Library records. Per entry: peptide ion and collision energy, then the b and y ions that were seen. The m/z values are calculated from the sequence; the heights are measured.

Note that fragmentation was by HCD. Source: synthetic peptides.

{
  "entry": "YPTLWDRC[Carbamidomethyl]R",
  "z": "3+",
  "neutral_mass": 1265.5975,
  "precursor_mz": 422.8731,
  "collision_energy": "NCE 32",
  "Mz": [159.090, 175.119, 246.129, 261.123, 303.642, 335.150, 362.171, 396.682, 453.224, 475.255, 491.251, 503.748, 552.274, 606.278, 661.334, 776.361, 792.357, 905.441],
  "int": [6, 100, 53, 4, 2, 19, 9, 11, 31, 18, 7, 100, 97, 3, 80, 71, 10, 4],
  "ann": ["imm(W)", "y1", "y3 2+", "b2", "y4 2+", "y2", "b3", "y5 2+", "y6 2+", "b4", "y3", "y7 2+", "y8 2+", "y4", "b5", "b6", "y5", "y6"]
}

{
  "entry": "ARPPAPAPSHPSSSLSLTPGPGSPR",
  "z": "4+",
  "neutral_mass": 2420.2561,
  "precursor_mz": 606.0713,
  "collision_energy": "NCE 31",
  "Mz": [175.119, 228.146, 257.143, 272.172, 285.653, 295.674, 331.193, 334.180, 359.204, 384.704, 416.225, 491.764, 493.288, 513.278, 570.299, 583.807, 585.644, 627.323, 661.378, 667.352, 669.353, 670.839, 671.852, 727.381, 768.400, 770.897, 827.439, 845.463, 877.963, 955.000, 982.522],
  "int": [2, 5, 20, 2, 2, 2, 4, 61, 1, 6, 5, 4, 6, 26, 36, 2, 10, 4, 5, 100, 8, 10, 2, 15, 7, 36, 15, 4, 11, 1, 13],
  "ann": ["y1", "b2", "y5 2+", "y2", "y6 2+", "b6 2+", "b7 2+", "y7 2+", "y3", "y8 2+", "y4", "b10 2+", "b5", "y5", "y6", "b12 2+", "b18 3+", "b13 2+", "b7", "y7", "b21 3+", "b14 2+", "y14 2+", "b15 2+", "y8", "b16 2+", "b17 2+", "b9", "b18 2+", "b20 2+", "b10"]
}

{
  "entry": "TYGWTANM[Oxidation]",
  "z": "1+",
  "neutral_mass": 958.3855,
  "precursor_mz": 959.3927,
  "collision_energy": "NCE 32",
  "Mz": [166.053, 265.118, 280.096, 322.140, 351.133, 452.181, 508.219, 609.267],
  "int": [76, 36, 100, 44, 23, 26, 24, 19],
  "ann": ["y1", "b2", "y2", "b3", "y3", "y4", "b4", "b5"]
}

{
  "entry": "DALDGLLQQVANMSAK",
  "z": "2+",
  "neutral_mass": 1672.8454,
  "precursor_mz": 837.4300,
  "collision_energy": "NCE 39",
  "Mz": [147.113, 187.071, 218.150, 300.155, 305.182, 415.182, 436.222, 472.204, 550.265, 585.288, 621.302, 698.372, 720.371, 848.429, 976.488, 1053.557, 1089.572, 1202.656, 1259.678, 1374.705],
  "int": [34, 79, 34, 35, 79, 16, 52, 60, 69, 28, 100, 7, 53, 33, 27, 1, 34, 4, 7, 2],
  "ann": ["y1", "b2", "y2", "b3", "y3", "b4", "y4", "b5", "y5", "b6", "y6", "b7", "y7", "y8", "y9", "b10", "y10", "y11", "y12", "y13"]
}

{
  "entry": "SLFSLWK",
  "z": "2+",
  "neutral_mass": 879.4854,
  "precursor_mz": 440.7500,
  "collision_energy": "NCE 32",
  "Mz": [147.113, 201.123, 333.192, 348.192, 446.276, 533.308, 680.377, 793.461],
  "int": [22, 41, 69, 11, 19, 46, 100, 6],
  "ann": ["y1", "b2", "y2", "b3", "y3", "y4", "y5", "y6"]
}

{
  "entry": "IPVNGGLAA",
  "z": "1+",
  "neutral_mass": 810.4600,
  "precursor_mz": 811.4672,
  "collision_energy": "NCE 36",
  "Mz": [161.092, 211.144, 274.176, 310.213, 424.255, 481.277, 502.262, 538.298, 651.382, 698.383, 722.420],
  "int": [12, 100, 4, 23, 26, 11, 3, 46, 7, 16, 2],
  "ann": ["y2", "b2", "y3", "b3", "b4", "b5", "y6", "b6", "b7", "y8", "b8"]
}

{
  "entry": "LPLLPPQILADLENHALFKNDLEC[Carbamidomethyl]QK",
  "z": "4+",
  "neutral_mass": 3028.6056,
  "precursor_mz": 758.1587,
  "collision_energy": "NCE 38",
  "Mz": [147.113, 211.144, 275.171, 324.228, 435.202, 437.312, 517.750, 534.365, 564.245, 631.418, 677.329, 683.345, 751.875, 759.476, 792.356, 800.406, 808.896, 865.107, 872.560, 873.417, 906.399, 929.959, 940.497, 987.473, 1022.991, 1034.494, 1079.533, 1136.076, 1181.562, 1248.631, 1294.646, 1298.213, 1365.683, 1502.742],
  "int": [13, 100, 8, 76, 30, 27, 2, 12, 17, 5, 19, 4, 6, 35, 11, 2, 3, 6, 13, 2, 17, 6, 3, 5, 8, 12, 6, 3, 14, 2, 11, 2, 9, 1],
  "ann": ["y1", "b2", "y2", "b3", "y3", "b4", "y8 2+", "b5", "y4", "b6", "y5", "y11 2+", "y12 2+", "b7", "y6", "y20 3+", "y13 2+", "y22 3+", "b8", "y14 2+", "y7", "y15 2+", "y24 3+", "y16 2+", "y17 2+", "y8", "y18 2+", "y19 2+", "y9", "y21 2+", "y10", "b23 2+", "y11", "y12"]
}

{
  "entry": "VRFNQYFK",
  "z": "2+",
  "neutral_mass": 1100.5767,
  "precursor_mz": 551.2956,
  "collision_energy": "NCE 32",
  "Mz": [147.113, 256.177, 259.148, 294.181, 323.177, 457.245, 501.761, 517.288, 645.347, 808.410, 846.414, 955.478, 1002.516],
  "int": [51, 6, 3, 48, 24, 7, 4, 19, 100, 88, 9, 47, 4],
  "ann": ["y1", "b2", "b4 2+", "y2", "b5 2+", "y3", "y7 2+", "b4", "b5", "b6", "y6", "b7", "y7"]
}

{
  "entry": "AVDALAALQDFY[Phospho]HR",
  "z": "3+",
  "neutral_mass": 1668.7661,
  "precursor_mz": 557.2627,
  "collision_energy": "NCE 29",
  "Mz": [171.113, 175.119, 286.140, 312.178, 357.177, 529.726, 565.245, 600.763, 657.306, 692.824, 702.276, 750.338, 817.303, 945.361, 1058.446, 1129.483],
  "int": [45, 11, 29, 10, 11, 33, 28, 71, 34, 36, 18, 100, 43, 10, 47, 18],
  "ann": ["b2", "y1", "b3", "y2", "b4", "y7 2+", "y8 2+", "y9 2+", "y10 2+", "y11 2+", "y4", "y12 2+", "y5", "y6", "y7", "y8"]
}

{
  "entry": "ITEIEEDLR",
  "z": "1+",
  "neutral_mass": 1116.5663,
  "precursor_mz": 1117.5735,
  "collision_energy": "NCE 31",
  "Mz": [175.119, 215.139, 288.203, 344.182, 403.230, 457.266, 532.273, 586.308, 661.315, 774.399, 830.378],
  "int": [17, 4, 100, 10, 10, 3, 12, 2, 3, 13, 4],
  "ann": ["y1", "b2", "y2", "b3", "y3", "b4", "y4", "b5", "y5", "y6", "b7"]
}

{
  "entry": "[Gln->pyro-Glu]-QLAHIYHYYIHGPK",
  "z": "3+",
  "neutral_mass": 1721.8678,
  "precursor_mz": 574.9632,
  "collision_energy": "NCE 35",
  "Mz": [147.113, 219.627, 225.123, 244.166, 301.187, 357.700, 423.716, 433.219, 438.246, 439.232, 505.248, 507.761, 546.303, 551.330, 586.780, 589.293, 643.322, 645.835, 709.367, 711.851, 714.393, 740.362, 749.883, 846.426, 877.457, 1009.489, 1014.516, 1172.552, 1177.579, 1285.636, 1290.663],
  "int": [20, 3, 5, 47, 87, 2, 57, 100, 67, 25, 33, 43, 74, 44, 21, 19, 6, 19, 63, 5, 88, 10, 7, 42, 63, 13, 10, 13, 9, 11, 2],
  "ann": ["y1", "y4 2+", "b2", "y2", "y3", "y6 2+", "b7 2+", "b4", "y4", "y7 2+", "b8 2+", "y8 2+", "b5", "y5", "b9 2+", "y9 2+", "b10 2+", "y10 2+", "b6", "b11 2+", "y6", "b12 2+", "y12 2+", "b7", "y7", "b8", "y8", "b9", "y9", "b10", "y10"]
}

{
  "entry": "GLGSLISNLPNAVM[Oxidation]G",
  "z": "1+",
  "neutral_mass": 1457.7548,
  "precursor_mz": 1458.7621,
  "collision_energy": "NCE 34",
  "Mz": [171.113, 223.075, 228.134, 315.166, 322.143, 393.180, 428.250, 507.223, 541.334, 604.276, 628.366, 717.360, 742.409, 855.493, 1137.626],
  "int": [3, 21, 5, 18, 15, 4, 24, 3, 10, 100, 5, 14, 9, 14, 3],
  "ann": ["b2", "y2", "b3", "b4", "y3", "y4", "b5", "y5", "b6", "y6", "b7", "y7", "b8", "b9", "b12"]
}

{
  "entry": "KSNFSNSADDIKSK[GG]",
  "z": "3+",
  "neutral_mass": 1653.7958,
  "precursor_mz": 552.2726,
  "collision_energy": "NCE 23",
  "Mz": [131.081, 216.134, 238.645, 261.156, 282.642, 295.187, 330.177, 339.664, 348.188, 352.701, 383.180, 410.214, 418.698, 445.733, 476.212, 476.283, 477.246, 489.249, 533.725, 546.270, 564.278, 589.367, 589.786, 590.267, 654.315, 663.320, 678.321, 697.831, 704.394, 720.342, 763.858, 765.353, 819.421, 836.390, 890.458, 951.417, 977.490, 1066.444, 1179.528],
  "int": [2, 3, 1, 11, 2, 15, 6, 4, 26, 15, 72, 49, 28, 20, 28, 68, 13, 12, 29, 79, 12, 40, 5, 6, 2, 2, 22, 8, 40, 1, 5, 46, 100, 19, 12, 8, 3, 19, 6],
  "ann": ["y1 2+", "b2", "y3 2+", "y1", "b5 2+", "y4 2+", "b3", "b6 2+", "y2", "y5 2+", "b7 2+", "y6 2+", "b8 2+", "y7 2+", "b9 2+", "y3", "b4", "y8 2+", "b10 2+", "y9 2+", "b5", "y4", "y10 2+", "b11 2+", "b12 2+", "y11 2+", "b6", "b13 2+", "y5", "y12 2+", "y13 2+", "b7", "y6", "b8", "y7", "b9", "y8", "b10", "b11"]
}

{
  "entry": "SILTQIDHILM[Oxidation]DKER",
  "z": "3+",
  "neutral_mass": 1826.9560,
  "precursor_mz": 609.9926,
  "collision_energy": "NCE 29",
  "Mz": [175.119, 201.123, 314.207, 415.255, 432.257, 529.277, 586.790, 643.332, 694.319, 698.861, 707.361, 757.885, 807.403, 814.427, 920.487, 1057.546, 1172.573, 1285.657],
  "int": [2, 26, 5, 2, 4, 4, 6, 13, 2, 8, 17, 61, 6, 100, 2, 3, 3, 1],
  "ann": ["y1", "b2", "b3", "b4", "y3", "y8 2+", "y9 2+", "y10 2+", "y5", "b12 2+", "y11 2+", "y12 2+", "y6", "y13 2+", "y7", "y8", "y9", "y10"]
}